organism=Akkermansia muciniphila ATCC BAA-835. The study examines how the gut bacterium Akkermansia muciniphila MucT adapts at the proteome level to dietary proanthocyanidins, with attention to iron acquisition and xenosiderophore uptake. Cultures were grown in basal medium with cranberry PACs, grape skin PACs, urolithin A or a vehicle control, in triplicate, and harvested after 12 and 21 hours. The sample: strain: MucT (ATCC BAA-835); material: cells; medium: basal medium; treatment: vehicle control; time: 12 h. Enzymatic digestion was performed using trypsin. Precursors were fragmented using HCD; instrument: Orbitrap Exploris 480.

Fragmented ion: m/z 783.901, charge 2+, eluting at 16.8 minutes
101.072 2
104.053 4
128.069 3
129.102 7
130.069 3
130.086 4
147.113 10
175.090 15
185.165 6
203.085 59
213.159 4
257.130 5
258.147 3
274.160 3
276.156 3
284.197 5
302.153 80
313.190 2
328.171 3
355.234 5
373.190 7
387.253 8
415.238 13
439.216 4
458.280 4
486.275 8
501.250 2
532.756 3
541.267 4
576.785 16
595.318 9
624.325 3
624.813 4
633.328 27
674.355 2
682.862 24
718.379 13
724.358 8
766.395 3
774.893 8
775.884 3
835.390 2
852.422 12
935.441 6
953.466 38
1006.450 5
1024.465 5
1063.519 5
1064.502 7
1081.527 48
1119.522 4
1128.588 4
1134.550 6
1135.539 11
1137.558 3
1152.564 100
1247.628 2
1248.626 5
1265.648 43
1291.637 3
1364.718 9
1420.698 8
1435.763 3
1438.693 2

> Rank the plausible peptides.
MAVIAQTQERYEK
Posterior probability: 99%
Not ruled out: none found

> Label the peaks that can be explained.
147.113 [y1 +K], 276.156 [y2 +E], 439.216 [y3 +Y], 595.318 [y4 +R], 724.358 [y5 +E], 852.422 [y6 +Q], 953.466 [y7 +T], 1081.527 [y8 +Q], 541.267 [y8²⁺], 1152.564 [y9 +A], 576.785 [y9²⁺], 1265.648 [y10 +I], 633.328 [y10²⁺], 1364.718 [y11 +V], 682.862 [y11²⁺], 1435.763 [y12 +A], 718.379 [y12²⁺], 203.085 [b2 +MA], 302.153 [b3 +V], 415.238 [b4 +I], 486.275 [b5 +A], 1128.588 [b10], 1291.637 [b11 +Y], 1420.698 [b12 +E], 129.102 [y1-H2O], 130.086 [y1-NH3], 258.147 [y2-H2O], 835.390 [y6-NH3], 1063.519 [y8-H2O], 1064.502 [y8-NH3], 532.756 [y8-NH3²⁺], 1134.550 [y9-H2O], 1135.539 [y9-NH3], 1247.628 [y10-H2O], 1248.626 [y10-NH3], 624.325 [y10-H2O²⁺], 624.813 [y10-NH3²⁺], 674.355 [y11-NH3²⁺], 175.090 [a2], 274.160 [a3], 458.280 [a5], 774.893 [precursor-H2O²⁺], 185.165 [int. VI-CO], 213.159 [int. VI], 284.197 [int. AVI], 313.190 [int. IAQ], 355.234 [int. AVIA], 101.072 [Q immonium], 104.053 [M immonium]